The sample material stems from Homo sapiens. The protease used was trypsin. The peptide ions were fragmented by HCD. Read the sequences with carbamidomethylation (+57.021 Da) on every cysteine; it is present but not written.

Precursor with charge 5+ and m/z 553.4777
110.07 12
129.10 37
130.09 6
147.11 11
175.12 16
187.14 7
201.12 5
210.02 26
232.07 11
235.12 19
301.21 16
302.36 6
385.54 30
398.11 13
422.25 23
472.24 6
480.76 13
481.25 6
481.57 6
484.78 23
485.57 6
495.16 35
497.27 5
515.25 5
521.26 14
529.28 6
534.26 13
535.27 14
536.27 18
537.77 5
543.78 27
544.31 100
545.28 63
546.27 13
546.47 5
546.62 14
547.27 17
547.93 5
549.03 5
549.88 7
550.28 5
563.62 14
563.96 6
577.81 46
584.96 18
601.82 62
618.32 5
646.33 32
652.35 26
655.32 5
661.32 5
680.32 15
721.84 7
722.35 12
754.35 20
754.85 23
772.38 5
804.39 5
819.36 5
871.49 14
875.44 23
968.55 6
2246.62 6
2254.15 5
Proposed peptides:
#1 KPDGVKESTESSNTTIEDEDVKARK [0.90]
Formula: C113H191N33O47 | Monoisotopic mass: 2762.3570 Da | Explained intensity: 28% | Bonds covered: 9 of 24 | Neutral mass: 2762.352 Da | Order not shown by the fragments: K1-V5, K6-E10, S11-N13, D18-D20, V21-R24
Fragment annotation: 129.10 [y(1)-H2O+], 130.09 [y(1)-NH3+], 147.11 [y(1)+], 301.21 [y(5)++], 480.76 [y(8)++], 497.27 [b(5)+], 536.27 [b(10)++], 545.28 [y(9)++], 549.88 [precursor-H2O^5], 601.82 [y(10)++], 652.35 [y(11)++], 680.32 [b(13)++], 721.84 [b(14)-H2O++]